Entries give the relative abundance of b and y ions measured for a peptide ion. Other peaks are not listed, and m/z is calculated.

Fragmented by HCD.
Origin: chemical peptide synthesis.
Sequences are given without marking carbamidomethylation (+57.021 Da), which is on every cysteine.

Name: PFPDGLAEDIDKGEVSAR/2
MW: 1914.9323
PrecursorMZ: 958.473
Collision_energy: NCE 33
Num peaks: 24
175.119 33 y1
245.128 22 b2
333.188 9 y3
432.257 12 y4
618.321 23 y6
627.314 4 b6
645.320 11 y12^2+
701.862 5 y13^2+
730.373 34 y14^2+
746.416 39 y7
787.886 7 y15^2+
827.393 12 b8
836.413 100 y16^2+
861.442 23 y8
909.947 15 y17^2+
974.527 28 y9
1055.504 4 b10
1089.553 29 y10
1218.596 31 y11
1289.633 50 y12
1402.717 8 y13
1459.739 13 y14
1574.766 6 y15
1671.818 19 y16

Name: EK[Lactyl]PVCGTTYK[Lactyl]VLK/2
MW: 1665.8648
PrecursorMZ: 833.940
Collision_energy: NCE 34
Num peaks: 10
147.113 36 y1
260.197 27 y2
330.166 95 b2
359.265 22 y3
427.219 12 b3
559.381 41 y4
722.445 28 y5
823.492 31 y6
924.540 21 y7
981.562 100 y8

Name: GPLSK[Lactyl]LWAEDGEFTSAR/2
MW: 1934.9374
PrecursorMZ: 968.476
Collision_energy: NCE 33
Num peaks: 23
155.081 19 b2
175.119 17 y1
246.156 7 y2
268.166 12 b3
333.188 5 y3
355.198 7 b4
434.236 7 y4
555.314 7 b5
581.304 10 y5
668.398 6 b6
710.347 3 y6
767.368 45 y7
854.477 7 b7
881.420 4 b16^2+
882.395 22 y8
925.514 5 b8
1011.438 31 y9
1082.475 66 y10
1268.554 100 y11
1381.638 57 y12
1581.754 11 y13
1668.786 12 y14
1781.870 4 y15

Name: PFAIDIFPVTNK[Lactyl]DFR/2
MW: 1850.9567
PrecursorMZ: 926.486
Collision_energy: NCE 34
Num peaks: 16
175.119 24 y1
245.128 52 b2
316.166 66 b3
322.187 37 y2
429.250 9 b4
544.277 38 b5
637.330 2 y4
657.361 5 b6
852.421 8 y6
951.489 4 y7
1048.542 100 y8
1195.611 62 y9
1308.695 28 y10
1423.722 37 y11
1536.806 12 y12
1607.843 13 y13

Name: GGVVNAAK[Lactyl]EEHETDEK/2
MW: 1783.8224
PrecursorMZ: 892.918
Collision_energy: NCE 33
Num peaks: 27
147.113 14 y1
214.119 100 b3
276.155 27 y2
313.187 17 b4
391.182 4 y3
427.230 2 b5
492.230 17 y4
498.267 11 b6
569.304 3 b7
608.770 5 y9^2+
621.273 18 y5
679.807 9 y11^2+
736.829 14 y12^2+
758.332 44 y6
769.420 1 b8
887.374 28 y7
1016.417 39 y8
1164.564 4 b11
1216.533 52 y9
1287.570 63 y10
1293.607 5 b12
1358.607 40 y11
1394.655 2 b13
1472.650 52 y12
1509.682 9 b14
1571.718 8 y13
1638.724 2 b15

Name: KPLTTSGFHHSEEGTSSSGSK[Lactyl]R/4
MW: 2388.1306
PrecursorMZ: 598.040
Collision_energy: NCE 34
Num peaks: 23
175.119 14 y1
226.155 9 b2
231.637 5 y3^2+
260.148 7 y4^2+
303.664 13 y5^2+
339.239 3 b3
375.235 8 y2
440.287 5 b4
441.554 3 b12^3+
462.267 22 y3
503.576 6 b14^3+
519.289 100 y4
553.791 7 b10^2+
597.307 7 b11^2+
606.321 93 y5
661.828 13 b12^2+
693.353 49 y6
726.349 12 b13^2+
754.860 29 b14^2+
780.385 26 y7
805.384 11 b15^2+
832.456 6 b8
969.515 13 b9

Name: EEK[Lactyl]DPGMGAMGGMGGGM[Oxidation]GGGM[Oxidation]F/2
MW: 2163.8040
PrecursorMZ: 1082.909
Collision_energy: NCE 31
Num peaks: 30
166.086 6 y1
259.092 33 b2
313.122 43 y2
370.143 19 y3
427.165 29 y4
459.209 33 b3
484.186 30 y5
574.235 34 b4
671.288 18 b5
682.270 16 b13^2+
728.310 8 b6
745.264 9 y8
802.286 100 y9
841.320 19 b17^2+
859.350 84 b7
898.341 17 b19^2+
916.372 29 b8
933.326 19 y10
987.409 67 b9
990.348 9 y11
1047.369 52 y12
1118.449 21 b10
1175.471 10 b11
1178.410 15 y13
1232.492 9 b12
1306.468 5 y15
1363.533 13 b13
1437.509 4 y16
1591.583 33 y18
1681.632 6 b17